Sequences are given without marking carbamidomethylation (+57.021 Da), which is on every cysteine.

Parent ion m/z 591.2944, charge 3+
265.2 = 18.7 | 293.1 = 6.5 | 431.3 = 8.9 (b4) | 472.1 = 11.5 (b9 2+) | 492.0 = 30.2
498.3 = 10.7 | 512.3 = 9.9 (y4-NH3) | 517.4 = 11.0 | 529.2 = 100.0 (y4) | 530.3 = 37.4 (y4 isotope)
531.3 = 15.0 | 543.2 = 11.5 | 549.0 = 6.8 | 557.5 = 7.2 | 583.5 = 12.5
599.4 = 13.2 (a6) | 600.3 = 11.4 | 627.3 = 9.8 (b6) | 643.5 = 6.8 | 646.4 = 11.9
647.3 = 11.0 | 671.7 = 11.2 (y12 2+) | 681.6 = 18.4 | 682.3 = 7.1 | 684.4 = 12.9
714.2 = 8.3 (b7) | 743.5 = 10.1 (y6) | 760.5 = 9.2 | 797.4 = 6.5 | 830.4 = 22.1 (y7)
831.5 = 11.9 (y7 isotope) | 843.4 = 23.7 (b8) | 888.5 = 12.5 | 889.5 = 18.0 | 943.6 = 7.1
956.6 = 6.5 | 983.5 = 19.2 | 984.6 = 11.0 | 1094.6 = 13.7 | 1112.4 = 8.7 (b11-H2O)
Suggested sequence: SSQQPVSEVSTIPCPR
Conf.: probable, 90%
Modifications: only the fixed ones
Elemental formula: C73H122N22O27S
Monoisotopic mass: 1770.8570 Da
Mass error: +2.4 ppm
Explained intensity: 48%
Backbone bonds with an ion: 7 of 15
Source protein: Pericentriolar material 1 protein (PCM1, Q15154)
Location: 1572-1587
Protein's organism: Homo sapiens
Order taken from the database: S1-Q4, P5-V6, T11-I12, P13-R16

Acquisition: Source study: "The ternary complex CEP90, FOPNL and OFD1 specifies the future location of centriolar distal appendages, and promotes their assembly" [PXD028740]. The specimen is from Homo sapiens. The sample: strain: HEK293 Flp-In T-REx; material: centrosome-nucleus complexes; extract: streptavidin pull-down (BioID). Cleaved with trypsin. Setup: Orbitrap Fusion, CID. The fragment scans are low resolution (about ±0.5 m/z).